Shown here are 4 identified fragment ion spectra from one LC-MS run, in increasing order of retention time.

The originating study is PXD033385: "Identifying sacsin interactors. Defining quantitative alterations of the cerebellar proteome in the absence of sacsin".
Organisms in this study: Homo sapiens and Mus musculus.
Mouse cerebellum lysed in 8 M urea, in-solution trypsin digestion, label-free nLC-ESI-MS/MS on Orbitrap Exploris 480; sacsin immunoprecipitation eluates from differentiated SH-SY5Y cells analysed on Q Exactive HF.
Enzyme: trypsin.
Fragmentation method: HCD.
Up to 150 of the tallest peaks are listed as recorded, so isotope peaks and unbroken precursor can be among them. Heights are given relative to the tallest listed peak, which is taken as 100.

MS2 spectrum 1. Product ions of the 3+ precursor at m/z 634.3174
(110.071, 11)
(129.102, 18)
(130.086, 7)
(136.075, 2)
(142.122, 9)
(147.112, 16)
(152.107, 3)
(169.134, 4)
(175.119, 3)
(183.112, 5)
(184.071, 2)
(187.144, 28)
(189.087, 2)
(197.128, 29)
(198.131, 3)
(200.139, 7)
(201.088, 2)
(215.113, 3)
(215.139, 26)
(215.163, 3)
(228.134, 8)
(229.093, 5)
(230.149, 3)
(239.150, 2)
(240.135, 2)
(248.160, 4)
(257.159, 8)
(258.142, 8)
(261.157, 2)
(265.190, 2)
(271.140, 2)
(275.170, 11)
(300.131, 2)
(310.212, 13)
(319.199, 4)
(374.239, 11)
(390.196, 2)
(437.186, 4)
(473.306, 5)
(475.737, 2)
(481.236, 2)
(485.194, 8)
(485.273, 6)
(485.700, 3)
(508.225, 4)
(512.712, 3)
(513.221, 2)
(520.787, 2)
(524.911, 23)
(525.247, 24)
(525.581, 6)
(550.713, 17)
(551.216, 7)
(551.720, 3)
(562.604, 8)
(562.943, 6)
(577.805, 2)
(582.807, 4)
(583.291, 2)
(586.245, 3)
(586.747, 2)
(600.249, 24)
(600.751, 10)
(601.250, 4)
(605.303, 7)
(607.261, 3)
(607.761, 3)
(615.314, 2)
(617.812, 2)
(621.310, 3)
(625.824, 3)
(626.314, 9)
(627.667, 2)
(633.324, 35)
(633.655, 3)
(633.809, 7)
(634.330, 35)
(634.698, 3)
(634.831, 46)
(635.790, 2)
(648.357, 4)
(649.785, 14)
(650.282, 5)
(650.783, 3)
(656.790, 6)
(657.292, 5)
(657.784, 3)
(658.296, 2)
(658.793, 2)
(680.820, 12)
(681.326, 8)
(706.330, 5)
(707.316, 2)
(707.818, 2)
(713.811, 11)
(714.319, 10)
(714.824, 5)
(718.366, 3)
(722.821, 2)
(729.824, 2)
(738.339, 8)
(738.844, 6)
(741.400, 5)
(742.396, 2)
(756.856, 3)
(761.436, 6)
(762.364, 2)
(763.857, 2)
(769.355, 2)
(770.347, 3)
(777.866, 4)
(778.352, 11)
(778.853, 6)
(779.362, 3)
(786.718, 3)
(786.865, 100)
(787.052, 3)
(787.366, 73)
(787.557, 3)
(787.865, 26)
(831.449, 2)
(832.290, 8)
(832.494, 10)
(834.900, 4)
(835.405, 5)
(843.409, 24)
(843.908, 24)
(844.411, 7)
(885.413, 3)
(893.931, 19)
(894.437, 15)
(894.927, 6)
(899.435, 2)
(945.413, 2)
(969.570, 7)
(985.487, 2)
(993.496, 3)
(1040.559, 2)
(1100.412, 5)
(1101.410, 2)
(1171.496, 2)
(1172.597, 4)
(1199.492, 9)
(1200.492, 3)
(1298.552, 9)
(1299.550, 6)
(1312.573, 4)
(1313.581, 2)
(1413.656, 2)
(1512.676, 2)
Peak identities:
- 147.112: y1
- 275.170: y2
- 374.239: y3
- 473.306: y4
- 741.400: y6
- 680.820: y11++
- 738.339: y12++
- 786.865: y13++
- 524.911: y13+++
- 843.409: y14++
- 562.604: y14+++
- 893.931: y15++
- 215.139: b2
- 763.857: b13++
- 129.102: y1-H2O
- 130.086: y1-NH3
- 257.159: y2-H2O
- 258.142: y2-NH3
- 729.824: y12-NH3++
- 777.866: y13-H2O++
- 778.352: y13-NH3++
- 834.900: y14-NH3++
- 885.413: y15-NH3++
- 197.128: b2-H2O
- 310.212: b3-H2O
- 187.144: a2
- 200.139: internal VQ-CO
- 228.134: internal VQ
- 110.071: Imm-H
- 198.131: b2-H2O isotope
- 525.247: y13+++ isotope
- 525.581: y13+++ 2nd isotope
- 562.943: y14+++ isotope
- 681.326: y11++ isotope
- 738.844: y12++ isotope
- 742.396: y6 isotope
- 778.853: y13-NH3++ isotope
- 779.362: y13-NH3++ 2nd isotope
- 787.366: y13++ isotope
- 787.865: y13++ 2nd isotope
- 835.405: y14-NH3++ isotope
- 843.908: y14++ isotope
- 844.411: y14++ 2nd isotope
- 894.437: y15++ isotope
Best candidate: LTLPDTC(cam)RSDHMVVQK picked at isotope +1, probability 99%
Theoretical neutral mass: 1898.9343 Da
Protein match: AP-3 complex subunit beta-2 (Ap3b2, Q9JME5)
Location: 999-1014
Residues whose order the peaks leave open: T6-D10, H11-M12

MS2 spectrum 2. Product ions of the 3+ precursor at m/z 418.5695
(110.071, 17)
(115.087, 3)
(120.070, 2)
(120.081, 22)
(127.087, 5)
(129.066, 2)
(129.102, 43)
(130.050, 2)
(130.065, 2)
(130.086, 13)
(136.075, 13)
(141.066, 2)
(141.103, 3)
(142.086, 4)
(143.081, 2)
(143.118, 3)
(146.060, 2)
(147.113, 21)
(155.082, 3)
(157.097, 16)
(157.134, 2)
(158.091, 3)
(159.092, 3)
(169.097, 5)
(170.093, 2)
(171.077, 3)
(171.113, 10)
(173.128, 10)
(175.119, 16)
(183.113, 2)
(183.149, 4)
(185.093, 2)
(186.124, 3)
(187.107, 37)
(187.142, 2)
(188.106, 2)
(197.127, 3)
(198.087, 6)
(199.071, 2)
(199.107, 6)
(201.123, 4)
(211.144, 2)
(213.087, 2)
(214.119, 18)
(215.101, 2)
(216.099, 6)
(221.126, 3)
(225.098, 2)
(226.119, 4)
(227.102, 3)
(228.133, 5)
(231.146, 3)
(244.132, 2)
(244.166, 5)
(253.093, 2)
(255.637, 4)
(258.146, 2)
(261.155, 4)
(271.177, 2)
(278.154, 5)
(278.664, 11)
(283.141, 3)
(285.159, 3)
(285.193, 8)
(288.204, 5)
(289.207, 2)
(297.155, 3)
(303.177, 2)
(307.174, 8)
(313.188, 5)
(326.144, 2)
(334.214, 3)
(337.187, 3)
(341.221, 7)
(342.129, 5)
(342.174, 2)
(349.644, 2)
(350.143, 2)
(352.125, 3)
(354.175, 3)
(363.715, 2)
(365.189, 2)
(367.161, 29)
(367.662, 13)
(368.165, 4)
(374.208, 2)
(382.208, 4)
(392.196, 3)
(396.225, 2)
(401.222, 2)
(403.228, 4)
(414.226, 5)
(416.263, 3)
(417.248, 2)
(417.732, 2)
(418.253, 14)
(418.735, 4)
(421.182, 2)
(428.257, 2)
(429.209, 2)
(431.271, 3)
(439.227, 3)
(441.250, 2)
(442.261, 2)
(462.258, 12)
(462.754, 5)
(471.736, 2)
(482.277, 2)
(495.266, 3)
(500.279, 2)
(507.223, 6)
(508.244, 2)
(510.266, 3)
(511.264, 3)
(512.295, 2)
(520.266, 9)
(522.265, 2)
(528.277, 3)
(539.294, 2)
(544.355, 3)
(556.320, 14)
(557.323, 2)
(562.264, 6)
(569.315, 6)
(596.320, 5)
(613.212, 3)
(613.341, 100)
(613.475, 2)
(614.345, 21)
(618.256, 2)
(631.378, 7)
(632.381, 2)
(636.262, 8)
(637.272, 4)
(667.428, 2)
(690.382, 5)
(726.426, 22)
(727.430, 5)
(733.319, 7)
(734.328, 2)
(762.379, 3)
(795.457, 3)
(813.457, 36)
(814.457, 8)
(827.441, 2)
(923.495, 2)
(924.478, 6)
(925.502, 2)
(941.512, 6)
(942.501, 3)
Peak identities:
- 175.119: y1
- 288.204: y2
- 416.263: y4
- 556.320: y6
- 278.664: y6++
- 613.341: y7
- 307.174: y7++
- 726.426: y8
- 363.715: y8++
- 813.457: y9
- 941.512: y10
- 157.097: b2
- 214.119: b3
- 313.188: b4
- 441.250: b5
- 528.277: b6
- 158.091: y1-NH3
- 271.177: y2-NH3
- 539.294: y6-NH3
- 596.320: y7-NH3
- 462.258: y10-H2O++
- 510.266: b6-H2O
- 129.102: a2
- 186.124: a3
- 285.193: a4
- 500.279: a6
- 129.066: internal GA
- 141.066: internal GT(-h2o)
- 143.118: internal LG-CO
- 171.113: internal LG
- 173.128: internal SL-CO
- 183.113: internal SL-H2O
- 198.087: internal GGT(-h2o)
- 201.123: internal SL
- 216.099: internal QS
- 228.133: internal VQ
- 258.146: internal SLG
- 342.174: internal GGVQ
- 289.207: y2 isotope
- 557.323: y6 isotope
- 614.345: y7 isotope
- 727.430: y8 isotope
- 814.457: y9 isotope
Best candidate: VGGVQSLGGT(-h2o)GALR, probability 85%
Theoretical neutral mass: 1252.6888 Da
Residues whose order the peaks leave open: V1-G2, G9-T10, G11-A12

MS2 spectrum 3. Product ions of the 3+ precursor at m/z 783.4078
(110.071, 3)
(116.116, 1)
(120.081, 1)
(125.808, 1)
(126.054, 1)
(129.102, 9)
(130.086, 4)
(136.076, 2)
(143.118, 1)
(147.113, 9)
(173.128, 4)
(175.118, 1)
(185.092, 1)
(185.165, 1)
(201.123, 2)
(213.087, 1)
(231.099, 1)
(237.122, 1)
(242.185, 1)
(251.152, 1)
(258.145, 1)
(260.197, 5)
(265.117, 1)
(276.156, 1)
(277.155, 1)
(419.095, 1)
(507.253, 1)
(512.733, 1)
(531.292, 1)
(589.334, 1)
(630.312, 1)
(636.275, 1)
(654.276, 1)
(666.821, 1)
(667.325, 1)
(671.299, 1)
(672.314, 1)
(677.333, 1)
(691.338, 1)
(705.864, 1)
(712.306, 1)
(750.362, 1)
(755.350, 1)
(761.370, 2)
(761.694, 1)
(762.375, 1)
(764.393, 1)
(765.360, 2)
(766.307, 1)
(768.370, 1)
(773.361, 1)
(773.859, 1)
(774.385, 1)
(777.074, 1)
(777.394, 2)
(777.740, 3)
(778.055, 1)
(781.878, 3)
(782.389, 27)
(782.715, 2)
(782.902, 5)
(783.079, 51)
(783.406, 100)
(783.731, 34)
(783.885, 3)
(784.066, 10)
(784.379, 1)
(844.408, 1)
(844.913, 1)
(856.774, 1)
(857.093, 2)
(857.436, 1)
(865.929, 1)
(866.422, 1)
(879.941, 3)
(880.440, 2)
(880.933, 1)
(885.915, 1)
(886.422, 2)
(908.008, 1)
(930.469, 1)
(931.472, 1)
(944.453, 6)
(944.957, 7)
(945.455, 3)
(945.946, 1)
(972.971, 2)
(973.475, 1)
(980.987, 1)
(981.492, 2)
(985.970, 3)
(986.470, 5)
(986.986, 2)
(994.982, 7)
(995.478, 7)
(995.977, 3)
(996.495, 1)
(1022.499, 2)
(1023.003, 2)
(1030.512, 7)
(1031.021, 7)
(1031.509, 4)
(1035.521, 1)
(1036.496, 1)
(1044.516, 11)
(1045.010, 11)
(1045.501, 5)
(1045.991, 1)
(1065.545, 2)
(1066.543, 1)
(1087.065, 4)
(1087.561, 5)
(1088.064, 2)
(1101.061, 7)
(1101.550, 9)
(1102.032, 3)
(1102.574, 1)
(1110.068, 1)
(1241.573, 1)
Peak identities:
- 147.113: y1
- 260.197: y2
- 908.008: y15++
- 201.123: b2
- 258.145: b3
- 507.253: b9++
- 666.821: b11++
- 879.941: b15++
- 944.453: b16++
- 994.982: b17++
- 1044.516: b18++
- 1101.061: b19++
- 129.102: y1-H2O
- 130.086: y1-NH3
- 242.185: y2-H2O
- 1065.545: y18-NH3++
- 671.299: b6-H2O
- 773.361: b13-NH3++
- 985.970: b17-H2O++
- 986.470: b17-NH3++
- 1035.521: b18-H2O++
- 173.128: a2
- 777.074: prec-H2O+++
- 777.394: prec-NH3+++
- 783.079: prec+++
- 213.087: internal TE-H2O
- 231.099: internal TE
- 136.076: Imm-Y
- 667.325: b11++ isotope
- 773.859: b13-NH3++ isotope
- 783.406: prec+++ isotope
- 880.440: b15++ isotope
- 944.957: b16++ isotope
- 945.455: b16++ 2nd isotope
- 995.478: b17++ isotope
- 995.977: b17++ 2nd isotope
- 1045.010: b18++ isotope
Best candidate: SIGC(cam)DRPINYRTEPVETVLK picked at isotope +1, probability 99%
Theoretical neutral mass: 2346.2002 Da
Protein match: Prostaglandin reductase-3 (Ptgr3, Q8BGC4)
Location: 215-234
Residues whose order the peaks leave open: S1-I2, C4-D5, R6-N9, Y10-R11, T12-V15

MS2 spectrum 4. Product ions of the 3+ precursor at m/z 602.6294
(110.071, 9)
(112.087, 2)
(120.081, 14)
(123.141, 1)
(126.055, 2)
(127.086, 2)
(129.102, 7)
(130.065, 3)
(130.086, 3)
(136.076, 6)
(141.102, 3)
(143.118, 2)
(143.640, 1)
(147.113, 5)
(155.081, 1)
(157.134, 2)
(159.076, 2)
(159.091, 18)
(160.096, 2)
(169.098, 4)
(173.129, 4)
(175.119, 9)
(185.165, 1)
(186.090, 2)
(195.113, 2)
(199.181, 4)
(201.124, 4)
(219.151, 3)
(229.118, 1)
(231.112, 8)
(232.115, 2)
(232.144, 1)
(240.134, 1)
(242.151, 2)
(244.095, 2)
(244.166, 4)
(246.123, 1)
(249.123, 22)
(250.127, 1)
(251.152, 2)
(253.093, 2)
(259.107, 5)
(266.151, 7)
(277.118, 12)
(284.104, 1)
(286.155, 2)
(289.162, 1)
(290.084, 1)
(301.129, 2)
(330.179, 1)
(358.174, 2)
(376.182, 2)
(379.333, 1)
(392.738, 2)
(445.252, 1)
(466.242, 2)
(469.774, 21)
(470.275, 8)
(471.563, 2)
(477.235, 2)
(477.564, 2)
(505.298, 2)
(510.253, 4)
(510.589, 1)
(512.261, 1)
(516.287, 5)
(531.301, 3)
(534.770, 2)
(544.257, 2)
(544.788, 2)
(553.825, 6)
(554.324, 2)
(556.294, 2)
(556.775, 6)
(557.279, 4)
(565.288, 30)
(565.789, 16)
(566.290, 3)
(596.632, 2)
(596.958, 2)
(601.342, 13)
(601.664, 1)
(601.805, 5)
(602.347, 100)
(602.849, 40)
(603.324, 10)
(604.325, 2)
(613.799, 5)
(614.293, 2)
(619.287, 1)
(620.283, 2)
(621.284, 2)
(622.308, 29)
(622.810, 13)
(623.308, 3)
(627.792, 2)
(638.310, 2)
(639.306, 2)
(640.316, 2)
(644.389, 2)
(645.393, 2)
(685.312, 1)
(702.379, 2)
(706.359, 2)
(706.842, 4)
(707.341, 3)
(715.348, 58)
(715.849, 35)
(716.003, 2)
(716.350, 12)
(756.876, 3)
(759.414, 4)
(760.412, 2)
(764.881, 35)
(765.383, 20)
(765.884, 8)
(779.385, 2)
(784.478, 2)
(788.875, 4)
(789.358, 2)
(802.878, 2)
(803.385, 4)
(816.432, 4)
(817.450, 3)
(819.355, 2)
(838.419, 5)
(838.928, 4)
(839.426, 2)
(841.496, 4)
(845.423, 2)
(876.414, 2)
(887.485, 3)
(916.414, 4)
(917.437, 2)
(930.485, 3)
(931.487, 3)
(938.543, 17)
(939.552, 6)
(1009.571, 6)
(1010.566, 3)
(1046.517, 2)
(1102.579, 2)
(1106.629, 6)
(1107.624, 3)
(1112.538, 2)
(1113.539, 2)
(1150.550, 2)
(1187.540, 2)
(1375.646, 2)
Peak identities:
- 175.119: y1
- 510.253: y4
- 638.310: y5
- 876.414: y7
- 565.288: y9++
- 622.308: y10++
- 715.348: y11++
- 477.235: y11+++
- 764.881: y12++
- 838.419: y13++
- 277.118: b2
- 376.182: b3
- 621.284: y5-NH3
- 1112.538: y9-NH3
- 556.775: y9-NH3++
- 613.799: y10-NH3++
- 706.842: y11-NH3++
- 259.107: b2-H2O
- 358.174: b3-H2O
- 544.257: b4-H2O
- 1150.550: b9-NH3
- 249.123: a2
- 286.155: internal VW
- 301.129: internal WN
- 110.071: Imm-H
- 112.087: Imm-R-NH3
- 120.081: Imm-F
- 159.091: Imm-W
- 160.096: Imm-W isotope
- 250.127: a2 isotope
- 557.279: y9-NH3++ isotope
- 565.789: y9++ isotope
- 566.290: y9++ 2nd isotope
- 622.810: y10++ isotope
- 623.308: y10++ 2nd isotope
- 707.341: y11-NH3++ isotope
- 715.849: y11++ isotope
- 716.350: y11++ 2nd isotope
- 765.383: y12++ isotope
- 765.884: y12++ 2nd isotope
- 838.928: y13++ isotope
- 839.426: y13++ 2nd isotope
- 1113.539: y9-NH3 isotope
Best candidate: EFVWNPRTHQFMGR picked at isotope +1, probability 99%
Theoretical neutral mass: 1803.8627 Da
Residues whose order the peaks leave open: P6-R7, T8-H9, F11-G13